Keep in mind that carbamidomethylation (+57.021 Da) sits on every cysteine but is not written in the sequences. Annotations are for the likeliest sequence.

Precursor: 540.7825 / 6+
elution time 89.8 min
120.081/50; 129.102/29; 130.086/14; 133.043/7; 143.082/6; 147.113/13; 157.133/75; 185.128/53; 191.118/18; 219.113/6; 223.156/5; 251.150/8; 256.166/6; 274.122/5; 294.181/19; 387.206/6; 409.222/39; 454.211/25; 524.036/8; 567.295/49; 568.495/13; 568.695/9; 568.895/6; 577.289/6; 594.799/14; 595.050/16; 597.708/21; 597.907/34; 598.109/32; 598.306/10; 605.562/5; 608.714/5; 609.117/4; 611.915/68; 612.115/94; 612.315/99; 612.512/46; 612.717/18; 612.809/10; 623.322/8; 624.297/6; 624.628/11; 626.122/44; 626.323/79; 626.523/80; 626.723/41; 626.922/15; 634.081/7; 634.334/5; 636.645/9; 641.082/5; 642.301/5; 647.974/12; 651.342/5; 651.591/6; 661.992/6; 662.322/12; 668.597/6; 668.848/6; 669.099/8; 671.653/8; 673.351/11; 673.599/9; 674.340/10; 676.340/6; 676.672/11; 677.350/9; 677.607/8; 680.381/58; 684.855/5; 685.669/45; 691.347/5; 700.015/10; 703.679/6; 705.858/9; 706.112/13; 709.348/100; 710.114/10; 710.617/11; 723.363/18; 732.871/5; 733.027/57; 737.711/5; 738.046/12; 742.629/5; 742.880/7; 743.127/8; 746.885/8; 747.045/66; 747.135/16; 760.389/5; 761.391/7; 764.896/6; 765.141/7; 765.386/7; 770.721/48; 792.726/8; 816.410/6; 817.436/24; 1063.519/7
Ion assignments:
| m/z | ion |
|---|---|
| 147.11 | y1 +K |
| 294.18 | y2 +F |
| 454.21 | y3 +C |
| 567.30 | y4 +L |
| 680.38 | y5 +L |
| 817.44 | y6 +H |
| 409.22 | y6(2+) |
| 185.13 | b2 +LA |
| 256.17 | b3 +A |
| 661.99 | b19(3+) |
| 685.67 | b20(3+) +A |
| 1063.52 | b21(2+) +A |
| 709.35 | b21(3+) |
| 747.05 | b22(3+) +L |
| 770.72 | b23(3+) +A |
| 129.10 | y1-18 |
| 130.09 | y1-17 |
| 157.13 | a2 |
| 387.21 | internal LLC |
| 120.08 | imm. F |
| 133.04 | imm. C(cam) |
| 662.32 | b19(3+) iso1 |
Hits:
1. LAAFMSAARGGDRDAAREHAALAIHLLCFK | 0.90
Mods: only the fixed ones | Calculated mass: 3238.6604 Da | Precursor error: -2.8 ppm | Backbone bonds with an ion: 13 of 29 | Species: Trichoplusia ni | Observed mass: 3238.651 Da | Order taken from the database: L1-A2, F4-H19

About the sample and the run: Origin (species): Trichoplusia ni. Recorded for this sample: strain: High Five cells; material: purified recombinant human UBR4/KCMF1/CALM1 complex with copurified insect proteins; extract: HisTrap affinity and size-exclusion purification. Cleaved with trypsin. MS/MS on Orbitrap Exploris 480, fragmentation by HCD.